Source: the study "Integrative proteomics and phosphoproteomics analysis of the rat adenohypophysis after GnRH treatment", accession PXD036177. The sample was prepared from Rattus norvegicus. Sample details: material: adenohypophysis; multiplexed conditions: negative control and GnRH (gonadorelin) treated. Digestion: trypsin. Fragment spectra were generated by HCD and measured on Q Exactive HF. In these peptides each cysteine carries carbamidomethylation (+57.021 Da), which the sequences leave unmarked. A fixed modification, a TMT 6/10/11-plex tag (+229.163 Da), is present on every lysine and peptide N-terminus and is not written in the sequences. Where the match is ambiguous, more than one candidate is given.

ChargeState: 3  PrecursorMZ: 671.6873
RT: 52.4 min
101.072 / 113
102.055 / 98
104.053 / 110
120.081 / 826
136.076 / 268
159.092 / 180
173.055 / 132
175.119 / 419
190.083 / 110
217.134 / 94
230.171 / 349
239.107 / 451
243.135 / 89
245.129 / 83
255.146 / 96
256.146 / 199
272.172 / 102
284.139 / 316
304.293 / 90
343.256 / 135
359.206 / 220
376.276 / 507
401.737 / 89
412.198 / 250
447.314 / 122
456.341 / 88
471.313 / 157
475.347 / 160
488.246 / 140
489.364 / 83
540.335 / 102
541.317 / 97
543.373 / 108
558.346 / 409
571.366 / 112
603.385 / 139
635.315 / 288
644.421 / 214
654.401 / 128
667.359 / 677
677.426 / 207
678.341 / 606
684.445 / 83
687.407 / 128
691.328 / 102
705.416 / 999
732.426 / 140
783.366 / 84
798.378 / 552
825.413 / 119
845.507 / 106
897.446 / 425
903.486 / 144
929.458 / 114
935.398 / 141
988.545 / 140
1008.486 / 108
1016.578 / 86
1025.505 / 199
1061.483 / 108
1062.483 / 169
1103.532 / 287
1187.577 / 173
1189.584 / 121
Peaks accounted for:
175.119,y1 +R
272.172,y2 +P
359.206,y3 +S
488.246,y4 +E
635.315,y5 +F
798.378,y6 +Y
897.446,y7 +V
1025.505,y8 +Q
343.256,b1 +I
471.313,b2 +Q
558.346,b3 +S
705.416,b4 +F
988.545,b6 +PW
255.146,y2-NH3
1008.486,y8-NH3
540.335,b3-H2O
541.317,b3-NH3
687.407,b4-H2O
217.134,internal FP-CO
245.129,internal FP
256.146,internal PW-CO
284.139,internal PW
412.198,internal PWQ
101.072,imm(Q)
102.055,imm(E)
120.081,imm(F)
136.076,imm(Y)
159.092,imm(W)
230.171,whole tag
Peptide: IQSFPWQVYFESPR
ID confidence: very strong
Molecular formula: C94[13C]4H138N21[15N]O24 | Monoisotopic mass: 2012.0359 Da | Precursor mass error: +2.1 ppm | Share of listed intensity explained: 55% | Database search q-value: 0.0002 | Taxon: Rattus norvegicus | Residues whose order the peaks leave open: P5-W6